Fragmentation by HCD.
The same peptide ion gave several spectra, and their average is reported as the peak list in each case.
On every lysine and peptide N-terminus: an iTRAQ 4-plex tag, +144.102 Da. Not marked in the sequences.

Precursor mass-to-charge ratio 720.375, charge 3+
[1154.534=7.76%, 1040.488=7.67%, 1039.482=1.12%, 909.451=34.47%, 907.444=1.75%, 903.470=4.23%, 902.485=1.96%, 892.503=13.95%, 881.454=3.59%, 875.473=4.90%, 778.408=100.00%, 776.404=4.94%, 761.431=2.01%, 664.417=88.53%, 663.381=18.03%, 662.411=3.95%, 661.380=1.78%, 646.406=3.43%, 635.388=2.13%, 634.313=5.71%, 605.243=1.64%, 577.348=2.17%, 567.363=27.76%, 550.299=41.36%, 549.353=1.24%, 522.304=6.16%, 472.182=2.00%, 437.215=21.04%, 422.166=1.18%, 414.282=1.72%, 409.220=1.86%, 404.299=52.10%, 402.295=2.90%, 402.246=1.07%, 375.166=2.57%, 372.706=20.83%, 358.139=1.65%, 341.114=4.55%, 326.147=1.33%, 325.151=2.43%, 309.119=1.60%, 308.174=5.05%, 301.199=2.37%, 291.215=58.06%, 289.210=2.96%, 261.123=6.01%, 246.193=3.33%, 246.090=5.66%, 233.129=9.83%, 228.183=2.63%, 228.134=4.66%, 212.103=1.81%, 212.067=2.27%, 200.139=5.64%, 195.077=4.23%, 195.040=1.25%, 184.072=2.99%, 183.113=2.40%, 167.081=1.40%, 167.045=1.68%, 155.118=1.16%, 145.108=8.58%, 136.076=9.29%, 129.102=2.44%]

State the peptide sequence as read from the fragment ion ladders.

The precursor appears at m/z 720.375 with charge 3+; its neutral mass is 2158.103 Da.

Starting from water plus a proton (19.018), the y series reads from the C-terminus:
y1 291.215: +272.197 = K(+144.10)
y2 404.299: +113.084 = L/I
y3 567.363: +163.064 = Y
y4 664.417: +97.054 = P
y6 892.503: +228.086 = a gap that fits M + P, or N + N (order open)
From the last y ion to the intact peptide (MH+): 1266.61 = an open gap

Beginning at a proton (1.007), read the b ions from the N-terminus:
b1 308.174: +307.167 = Y with the terminal +144.10
b2 437.215: +129.041 = E
b3 550.299: +113.084 = L/I
b4 663.381: +113.082 = L/I
b5 778.408: +115.027 = D
b6 909.451: +131.043 = M
b7 1040.488: +131.037 = M
b8 1154.534: +114.046 = N

b 1154.534 plus y 892.503 differs from the neutral mass plus two protons by 113.08 = L/I

Reading, N- to C-terminus: YELLDMMNL<228.086>PYLK (unresolved stretches are given as masses). L = Leu or Ile.

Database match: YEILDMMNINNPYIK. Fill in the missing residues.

The gap of 228.086 is NN, calculated 228.086.
Whole peptide: calculated 2158.105 Da, measured 2158.103.

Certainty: 0.99
Explained peaks: 778.41 -> b5 | 664.42 -> y4 | 291.22 -> y1 | 404.30 -> y2 | 550.30 -> b3 | 909.45 -> b6 | 567.36 -> y3 | 437.22 -> b2 | 663.38 -> b4 | 892.50 -> y6 | 233.13 -> PY-CO internal | 136.08 -> immonium Y | 145.11 -> cleaved tag | 1154.53 -> b8 | 1040.49 -> b7 | 522.30 -> a3 | 261.12 -> PY internal | 246.09 -> MN internal | 200.14 -> NI-CO internal | 308.17 -> b1 | 875.47 -> y6-NH3 | 228.13 -> NI internal | 881.45 -> a6 | 646.41 -> y4-H2O | 375.17 -> NPY internal | 635.39 -> a4 | 761.43 -> y5-NH3 | 409.22 -> a2 | 212.10 -> NP internal | 326.15 -> NNP internal | 549.35 -> y3-H2O